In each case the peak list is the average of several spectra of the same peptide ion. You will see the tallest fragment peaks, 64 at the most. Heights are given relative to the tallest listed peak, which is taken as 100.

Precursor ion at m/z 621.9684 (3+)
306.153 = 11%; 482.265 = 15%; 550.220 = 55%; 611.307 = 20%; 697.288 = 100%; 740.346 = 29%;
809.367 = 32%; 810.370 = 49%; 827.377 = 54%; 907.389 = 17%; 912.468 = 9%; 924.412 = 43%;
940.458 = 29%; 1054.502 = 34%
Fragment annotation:
306.153  y2 +MR
550.220  y4 +ED
697.288  y5 +F
810.370  y6 +L
924.412  y7 +N
482.265  b4
611.307  b5 +E
740.346  b6 +E
827.377  b7 +S
940.458  b8 +L
1054.502  b9 +N
907.389  y7-NH3
809.367  b7-H2O
912.468  a8
Potential peptides:
* DRPIEESLNLFEDMR (high, 99%)
Modified residues: none
Elemental formula: C79H126N22O28S
Theoretical neutral mass: 1862.8833 Da
Cleavages seen: 9 of 14

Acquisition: The analysed material came from Zea mays. Precursor fragmentation: CID.